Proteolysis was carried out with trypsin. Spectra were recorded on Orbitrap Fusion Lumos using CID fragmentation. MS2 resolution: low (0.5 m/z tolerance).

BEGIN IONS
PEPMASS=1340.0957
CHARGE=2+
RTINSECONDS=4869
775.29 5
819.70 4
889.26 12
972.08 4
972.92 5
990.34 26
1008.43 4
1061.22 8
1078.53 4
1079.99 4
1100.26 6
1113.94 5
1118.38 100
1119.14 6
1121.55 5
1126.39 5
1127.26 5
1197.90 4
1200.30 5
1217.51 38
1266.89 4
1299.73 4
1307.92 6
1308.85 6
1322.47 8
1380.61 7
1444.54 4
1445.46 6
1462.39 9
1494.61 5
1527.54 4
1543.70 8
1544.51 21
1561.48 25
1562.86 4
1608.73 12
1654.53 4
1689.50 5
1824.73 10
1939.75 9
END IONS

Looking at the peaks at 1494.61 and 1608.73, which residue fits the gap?
The two peaks differ by 114.12; this matches asparagine (N), residue mass 114.04.

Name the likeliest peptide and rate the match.
1) GINYYEDSENNYVGATNTC[Nethylmaleimide]SIVK	very strong

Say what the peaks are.
775.29 is y6 | 889.26 is y7 | 990.34 is y8 | 1061.22 is y9 | 1118.38 is y10 | 1217.51 is y11 | 1380.61 is y12 | 1494.61 is y13 | 1608.73 is y14 | 1824.73 is y16 | 1939.75 is y17 | 1197.90 is y20²⁺ | 1462.39 is b12 | 1561.48 is b13 | 1689.50 is b15 | 1444.54 is b12-H2O | 1445.46 is b12-NH3 | 1544.51 is b13-NH3

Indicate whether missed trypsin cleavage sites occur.
It has none.

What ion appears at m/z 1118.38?
m/z 1118.38 is assigned as y10, that is, the last 10 residues (GATNTCSIVK), charge 1+.

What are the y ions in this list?
y6, y7, y8, y9, y10, y11, y12, y13, y14, y16, y17 and y20.